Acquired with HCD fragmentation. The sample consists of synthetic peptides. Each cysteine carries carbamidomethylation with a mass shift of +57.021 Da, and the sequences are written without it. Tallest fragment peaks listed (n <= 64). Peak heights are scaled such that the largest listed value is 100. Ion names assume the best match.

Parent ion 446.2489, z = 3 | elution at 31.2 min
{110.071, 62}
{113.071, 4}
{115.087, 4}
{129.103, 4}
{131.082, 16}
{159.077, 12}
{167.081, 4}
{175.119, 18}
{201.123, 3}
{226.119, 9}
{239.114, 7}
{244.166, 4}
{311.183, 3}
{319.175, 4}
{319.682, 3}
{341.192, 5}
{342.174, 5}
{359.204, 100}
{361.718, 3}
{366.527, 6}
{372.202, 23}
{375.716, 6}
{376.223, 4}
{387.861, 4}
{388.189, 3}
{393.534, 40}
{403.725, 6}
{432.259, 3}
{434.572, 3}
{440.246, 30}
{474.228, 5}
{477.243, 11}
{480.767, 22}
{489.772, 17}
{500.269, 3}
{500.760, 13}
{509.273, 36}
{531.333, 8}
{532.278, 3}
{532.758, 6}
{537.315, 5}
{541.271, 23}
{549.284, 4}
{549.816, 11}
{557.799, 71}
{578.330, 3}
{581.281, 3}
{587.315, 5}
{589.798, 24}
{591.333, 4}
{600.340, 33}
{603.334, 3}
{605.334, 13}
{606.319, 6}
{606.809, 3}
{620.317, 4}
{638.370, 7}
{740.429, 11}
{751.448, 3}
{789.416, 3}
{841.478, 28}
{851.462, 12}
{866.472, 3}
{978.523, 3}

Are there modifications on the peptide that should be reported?
No.

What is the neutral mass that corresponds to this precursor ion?
It comes to 1335.725 Da, via (m/z − 1.00728) × 3.

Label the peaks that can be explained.
110.07 (immonium H) | 175.12 (y1) | 239.11 (b2) | 319.18 (b5²⁺) | 341.19 (y3-H2O) | 342.17 (y3-NH3) | 359.20 (y3) | 375.72 (b6²⁺) | 432.26 (b7²⁺) | 440.25 (parent-H2O³⁺) | 474.23 (y4) | 480.77 (b8-H2O²⁺) | 489.77 (b8²⁺) | 549.82 (y9²⁺) | 587.32 (y5) | 591.33 (y10-H2O²⁺) | 600.34 (y10²⁺) | 620.32 (b5-NH3)

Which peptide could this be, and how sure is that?
HTIRELLDPSR
Estimated confidence: near certain

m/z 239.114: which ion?
The peak at m/z 239.114 comes from b2, that is, the first 2 residues (HT), charge 1+.

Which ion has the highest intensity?
The peak at m/z 359.204 is the ion y3, which here means the last 3 residues (PSR), charge 1+.

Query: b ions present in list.
b2, b5, b6, b7 and b8.

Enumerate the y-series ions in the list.
y1, y3, y4, y5, y9 and y10.